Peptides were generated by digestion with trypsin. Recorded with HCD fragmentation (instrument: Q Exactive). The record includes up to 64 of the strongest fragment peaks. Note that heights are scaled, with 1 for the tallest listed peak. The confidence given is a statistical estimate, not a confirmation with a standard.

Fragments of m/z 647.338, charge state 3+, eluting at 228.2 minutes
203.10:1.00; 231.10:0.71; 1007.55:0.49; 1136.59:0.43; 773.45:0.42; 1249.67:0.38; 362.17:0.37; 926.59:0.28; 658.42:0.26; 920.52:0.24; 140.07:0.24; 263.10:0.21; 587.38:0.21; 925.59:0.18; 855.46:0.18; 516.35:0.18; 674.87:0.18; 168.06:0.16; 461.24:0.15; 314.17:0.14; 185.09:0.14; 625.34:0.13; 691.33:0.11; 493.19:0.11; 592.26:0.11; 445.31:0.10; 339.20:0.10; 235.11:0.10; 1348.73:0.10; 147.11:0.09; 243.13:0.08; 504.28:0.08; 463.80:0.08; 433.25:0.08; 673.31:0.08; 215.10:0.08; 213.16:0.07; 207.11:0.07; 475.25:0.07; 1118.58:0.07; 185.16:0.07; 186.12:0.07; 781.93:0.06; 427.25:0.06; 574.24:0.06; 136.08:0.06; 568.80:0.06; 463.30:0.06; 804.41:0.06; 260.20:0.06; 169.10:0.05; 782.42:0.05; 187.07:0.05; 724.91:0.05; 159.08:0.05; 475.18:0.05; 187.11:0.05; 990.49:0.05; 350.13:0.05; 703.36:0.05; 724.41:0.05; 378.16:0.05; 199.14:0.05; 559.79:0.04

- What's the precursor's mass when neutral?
  It comes to 1938.992 Da, via (m/z − 1.00728) × 3.

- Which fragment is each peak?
  147.11 [y1+ +K] | 260.20 [y2+ +I] | 445.31 [y3+ +K[Carbamidomethyl]] | 516.35 [y4+ +A] | 587.38 [y5+ +A] | 658.42 [y6+ +A] | 773.45 [y7+ +D] | 920.52 [y8+ +F] | 1007.55 [y9+ +S] | 504.28 [y9++] | 1136.59 [y10+ +E] | 568.80 [y10++] | 1249.67 [y11+ +L] | 625.34 [y11++] | 1348.73 [y12+ +V] | 674.87 [y12++] | 724.41 [y13++ +V] | 781.93 [y14++ +D] | 855.46 [y15++ +F] | 231.10 [b2+ +TE] | 378.16 [b3+ +F] | 493.19 [b4+ +D] | 592.26 [b5+ +V] | 691.33 [b6+ +V] | 804.41 [b7+ +L] | 1118.58 [y10-H2O+] | 559.79 [y10-H2O++] | 475.18 [b4-H2O+] | 574.24 [b5-H2O+] | 673.31 [b6-H2O+] | 203.10 [a2+] | 159.08 [internal DA-CO] | 185.16 [internal VL-CO] | 187.07 [internal DA] | 187.11 [internal DV-CO] | 199.14 [internal VV] | 207.11 [internal SF-CO] | 213.16 [internal VL] | 215.10 [internal DV] | 235.11 [internal SF] | 243.13 [internal LE] | 263.10 [internal FD] | 314.17 [internal DVV] | 350.13 [internal SFD] | 362.17 [internal FDV] | 427.25 [internal DVVL] | 461.24 [internal FDVV] | 724.91 [y13++ M+1]

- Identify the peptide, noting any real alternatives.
  TEFDVVLESFDAAAK[Carbamidomethyl]IK [highly likely, 85%] / other [less likely, 15%]